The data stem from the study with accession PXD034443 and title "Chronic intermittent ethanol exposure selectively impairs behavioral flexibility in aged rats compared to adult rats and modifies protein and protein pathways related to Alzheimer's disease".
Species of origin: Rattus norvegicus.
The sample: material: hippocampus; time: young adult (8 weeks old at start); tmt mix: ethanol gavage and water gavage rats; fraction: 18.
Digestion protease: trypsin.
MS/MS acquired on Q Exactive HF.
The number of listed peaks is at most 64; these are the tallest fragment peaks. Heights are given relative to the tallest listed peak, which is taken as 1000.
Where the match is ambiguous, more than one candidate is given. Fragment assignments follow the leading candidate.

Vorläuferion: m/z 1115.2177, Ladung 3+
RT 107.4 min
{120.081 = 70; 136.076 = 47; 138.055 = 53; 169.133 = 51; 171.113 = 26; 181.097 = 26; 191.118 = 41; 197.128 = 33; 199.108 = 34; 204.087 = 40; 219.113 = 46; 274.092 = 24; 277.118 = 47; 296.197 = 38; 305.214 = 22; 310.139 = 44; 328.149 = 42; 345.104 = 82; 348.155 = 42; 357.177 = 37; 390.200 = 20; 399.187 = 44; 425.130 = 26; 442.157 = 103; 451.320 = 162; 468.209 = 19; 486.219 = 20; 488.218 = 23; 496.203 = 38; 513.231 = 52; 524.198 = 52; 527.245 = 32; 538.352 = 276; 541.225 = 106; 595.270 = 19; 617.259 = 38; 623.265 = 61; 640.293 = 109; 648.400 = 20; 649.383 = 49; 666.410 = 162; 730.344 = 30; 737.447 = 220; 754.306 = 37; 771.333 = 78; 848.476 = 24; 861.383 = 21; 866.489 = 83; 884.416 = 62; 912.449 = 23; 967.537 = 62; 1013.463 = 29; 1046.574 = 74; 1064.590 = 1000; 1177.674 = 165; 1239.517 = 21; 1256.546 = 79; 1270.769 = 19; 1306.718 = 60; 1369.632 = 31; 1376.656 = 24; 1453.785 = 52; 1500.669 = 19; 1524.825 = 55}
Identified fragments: 451.320 y1 +K(+304.21) | 538.352 y2 +S | 666.410 y3 +Q | 737.447 y4 +A | 866.489 y5 +E | 967.537 y6 +T | 1064.590 y7 +P | 1177.674 y8 +L | 1306.718 y9 +E | 1453.785 y10 +F | 1524.825 y11 +A | 345.104 b3 +DDN | 442.157 b4 +P | 541.225 b5 +V | 640.293 b6 +V | 771.333 b7 +M | 884.416 b8 +L | 1013.463 b9 +E | 1256.546 b11 +NE | 1369.632 b12 +L | 1500.669 b13 +M | 648.400 y3-H2O | 649.383 y3-NH3 | 848.476 y5-H2O | 1046.574 y7-H2O | 425.130 b4-NH3 | 524.198 b5-NH3 | 623.265 b6-NH3 | 754.306 b7-NH3 | 1239.517 b11-NH3 | 513.231 a5 | 169.133 int PV-CO | 171.113 int VA | 181.097 int PT-H2O | 191.118 int AF-CO | 197.128 int PV | 199.108 int PT | 219.113 int AF | 277.118 int FE | 296.197 int PVV | 310.139 int PTE-H2O | 328.149 int PTE | 348.155 int AFE | 357.177 int LEN | 390.200 int FEL | 399.187 int PTEA | 486.219 int LENE | 488.218 int MLEN | 527.245 int PTEAQ | 120.081 immonium F | 136.076 immonium Y | 305.214 cleaved tag
First choice: DDNPVVMLENELMYGVAFELPTEAQSK(+304.21), probability 99%
Modifications: a TMTpro tag on K27; Molecular formula: C141[13C]7H232N32[15N]2O49S2; Monoisotopic mass: 3342.6324 Da; Error: -0.3 ppm; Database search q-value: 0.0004; Protein match: Pyruvate dehydrogenase E1 component subunit beta, mitochondrial (Pdhb, P49432); Neutral mass: 3342.631 Da; Order not shown by the fragments: D1-N3, N10-E11, Y14-V16